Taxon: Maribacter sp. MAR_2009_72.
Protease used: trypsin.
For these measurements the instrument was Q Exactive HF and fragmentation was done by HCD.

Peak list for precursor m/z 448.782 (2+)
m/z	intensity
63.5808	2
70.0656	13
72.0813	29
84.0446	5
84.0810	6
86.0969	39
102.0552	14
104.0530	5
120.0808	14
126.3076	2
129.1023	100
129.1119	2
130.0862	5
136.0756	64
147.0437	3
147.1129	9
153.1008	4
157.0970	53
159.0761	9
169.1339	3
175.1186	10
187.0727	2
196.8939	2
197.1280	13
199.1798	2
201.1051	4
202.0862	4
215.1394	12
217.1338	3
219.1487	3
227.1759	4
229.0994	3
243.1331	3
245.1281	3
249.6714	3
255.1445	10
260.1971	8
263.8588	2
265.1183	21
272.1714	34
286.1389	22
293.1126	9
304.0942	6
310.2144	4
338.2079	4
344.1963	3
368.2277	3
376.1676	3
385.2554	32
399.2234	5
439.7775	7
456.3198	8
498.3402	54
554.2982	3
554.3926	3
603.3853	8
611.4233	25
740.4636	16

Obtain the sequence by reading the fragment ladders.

Precursor m/z 448.782 at 2+ works out to 895.549 Da neutral mass.

For the y series, read from the C-terminus and start from water plus a proton (19.018):
y1 175.1186: +156.1008 = R
y2 272.1714: +97.0528 = P
y3 385.2554: +113.0840 = L/I
y4 498.3402: +113.0848 = L/I
y5 611.4233: +113.0831 = L/I
y6 740.4636: +129.0403 = E
Last y ion to MH+: 156.09 = perhaps R, or G + V (order unknown)

Reading from the N-terminal end, the b series starts at a proton (1.007):
b(n) 157.0970: +156.0897 = perhaps R, or G + V (order unknown)
b(n) 286.1389: +129.0419 = E
b(n) 399.2234: +113.0845 = L/I

Result: <156.0897>ELLLPR, incomplete where a mass is shown. Read L as L or I.

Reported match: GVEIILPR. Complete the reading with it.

156.0897 Da is GV, whose residues add up to 156.090.
The peptide's calculated mass is 895.549 Da.

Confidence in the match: 99%
Annotated peaks: 70.0656 -> immonium P; 72.0813 -> immonium V; 84.0446 -> immonium E-H2O; 86.0969 -> immonium L/I; 102.0552 -> immonium E; 129.1023 -> a2+; 129.1119 -> immonium R; 157.0970 -> b2+; 175.1186 -> y1+; 199.1798 -> int(II-CO); 215.1394 -> int(EI-CO); 227.1759 -> int(II); 243.1331 -> int(EI); 249.6714 -> y4++; 255.1445 -> y2-NH3+; 272.1714 -> y2+; 286.1389 -> b3+; 368.2277 -> y3-NH3+; 385.2554 -> y3+; 399.2234 -> b4+; 439.7775 -> precursor-H2O++; 498.3402 -> y4+; 611.4233 -> y5+; 740.4636 -> y6+